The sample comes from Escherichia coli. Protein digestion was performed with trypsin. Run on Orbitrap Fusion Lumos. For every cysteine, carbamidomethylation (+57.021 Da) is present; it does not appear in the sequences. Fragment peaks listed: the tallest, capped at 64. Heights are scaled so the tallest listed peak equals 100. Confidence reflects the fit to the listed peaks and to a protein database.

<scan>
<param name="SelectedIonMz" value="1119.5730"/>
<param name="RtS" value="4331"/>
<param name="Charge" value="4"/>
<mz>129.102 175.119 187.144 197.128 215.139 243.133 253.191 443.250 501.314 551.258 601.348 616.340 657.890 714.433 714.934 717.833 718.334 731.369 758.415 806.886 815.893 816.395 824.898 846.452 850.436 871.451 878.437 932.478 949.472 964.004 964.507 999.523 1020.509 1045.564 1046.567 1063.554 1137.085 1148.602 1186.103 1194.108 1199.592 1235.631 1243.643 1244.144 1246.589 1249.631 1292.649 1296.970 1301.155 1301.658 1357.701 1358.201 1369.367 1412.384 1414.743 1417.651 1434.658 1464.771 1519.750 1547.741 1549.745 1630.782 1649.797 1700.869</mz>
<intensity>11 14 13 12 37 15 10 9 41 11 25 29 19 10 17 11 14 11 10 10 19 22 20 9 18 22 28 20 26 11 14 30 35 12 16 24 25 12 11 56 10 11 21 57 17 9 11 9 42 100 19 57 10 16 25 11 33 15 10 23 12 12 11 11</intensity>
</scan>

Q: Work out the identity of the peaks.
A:
mz,ion
175.119,y1
501.314,y5
616.340,y6
731.369,y7
878.437,y8
949.472,y9
1020.509,y10
1148.602,y11
850.436,y16++
964.004,y18++
999.523,y19++
1063.554,y20++
1137.085,y21++
1194.108,y22++
1243.643,y23++
1301.155,y24++
1357.701,y25++
1464.771,y27++
243.133,b2
871.451,b7
1246.589,b10
1434.658,b12
717.833,b12++
1547.741,b13
824.898,b14++
1292.649,y24-NH3++
1630.782,b14-H2O
815.893,b14-H2O++
215.139,a2
1519.750,a13
443.250,internal TLLD
718.334,b12++ 13C
816.395,b14-H2O++ 13C
964.507,y18++ 13C
1244.144,y23++ 13C
1301.658,y24++ 13C
1358.201,y25++ 13C

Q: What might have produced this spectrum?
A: ELEETIRPYDMGITLLDVNFQAARPPEEVKAAFDDAIAAR (99%)

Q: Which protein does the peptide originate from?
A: Protein HflK (hflK, P0ABC8), residues 219 to 258.

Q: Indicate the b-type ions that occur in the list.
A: b2, b7, b10, b12, b13 and b14.

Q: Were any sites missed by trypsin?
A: The sequence shows 1: after K30.

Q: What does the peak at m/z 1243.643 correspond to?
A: The peak at m/z 1243.643 is the ion y23++, which here means the last 23 residues (VNFQAARPPEEVKAAFDDAIAAR), charge 2+.